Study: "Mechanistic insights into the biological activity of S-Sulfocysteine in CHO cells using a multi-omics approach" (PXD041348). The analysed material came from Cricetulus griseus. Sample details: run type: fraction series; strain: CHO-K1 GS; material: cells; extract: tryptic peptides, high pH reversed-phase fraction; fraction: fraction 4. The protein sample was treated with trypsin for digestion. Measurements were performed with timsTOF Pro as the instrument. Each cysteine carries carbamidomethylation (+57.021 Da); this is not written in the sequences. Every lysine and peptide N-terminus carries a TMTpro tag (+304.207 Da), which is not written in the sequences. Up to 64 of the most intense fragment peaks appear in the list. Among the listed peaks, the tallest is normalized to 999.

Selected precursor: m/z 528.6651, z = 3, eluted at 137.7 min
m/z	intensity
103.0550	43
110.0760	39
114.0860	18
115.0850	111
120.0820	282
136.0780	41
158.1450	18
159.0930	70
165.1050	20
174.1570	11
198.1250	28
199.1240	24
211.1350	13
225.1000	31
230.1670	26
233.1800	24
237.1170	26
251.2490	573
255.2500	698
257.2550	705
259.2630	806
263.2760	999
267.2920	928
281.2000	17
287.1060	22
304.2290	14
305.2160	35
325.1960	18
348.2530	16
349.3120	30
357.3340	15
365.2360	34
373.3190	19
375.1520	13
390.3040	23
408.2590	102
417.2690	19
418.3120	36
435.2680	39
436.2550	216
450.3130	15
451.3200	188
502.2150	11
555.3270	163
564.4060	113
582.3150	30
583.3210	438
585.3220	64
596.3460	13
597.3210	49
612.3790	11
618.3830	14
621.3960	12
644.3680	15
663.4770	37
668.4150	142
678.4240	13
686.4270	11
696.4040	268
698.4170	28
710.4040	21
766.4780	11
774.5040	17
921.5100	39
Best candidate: MFLPQVIK - high, 99%
Chemical formula: C63[13C]14H128N12[15N]4O16S
Intensity explained: 26%
Backbone bonds with an ion: 6 of 7
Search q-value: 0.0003
Organism: Cricetulus griseus
Fragment annotation:
103.0550	43	none
110.0760	39	none
114.0860	18	none
115.0850	111	none
120.0820	282	Imm-F
136.0780	41	none
158.1450	18	none
159.0930	70	none
165.1050	20	none
174.1570	11	none
198.1250	28	none
199.1240	24	none
211.1350	13	none
225.1000	31	none
230.1670	26	none
233.1800	24	none
237.1170	26	none
251.2490	573	none
255.2500	698	none
257.2550	705	none
259.2630	806	none
263.2760	999	none
267.2920	928	none
281.2000	17	none
287.1060	22	none
304.2290	14	none
305.2160	35	intact tag
325.1960	18	none
348.2530	16	none
349.3120	30	none
357.3340	15	none
365.2360	34	none
373.3190	19	none
375.1520	13	none
390.3040	23	none
408.2590	102	a1+
417.2690	19	none
418.3120	36	none
435.2680	39	none
436.2550	216	b1+
450.3130	15	none
451.3200	188	y1+
502.2150	11	none
555.3270	163	a2+
564.4060	113	y2+
582.3150	30	none
583.3210	438	b2+
585.3220	64	none
596.3460	13	none
597.3210	49	none
612.3790	11	none
618.3830	14	none
621.3960	12	none
644.3680	15	none
663.4770	37	y3+
668.4150	142	a3+
678.4240	13	none
686.4270	11	none
696.4040	268	b3+
698.4170	28	none
710.4040	21	none
766.4780	11	none
774.5040	17	y4-NH3+
921.5100	39	b5+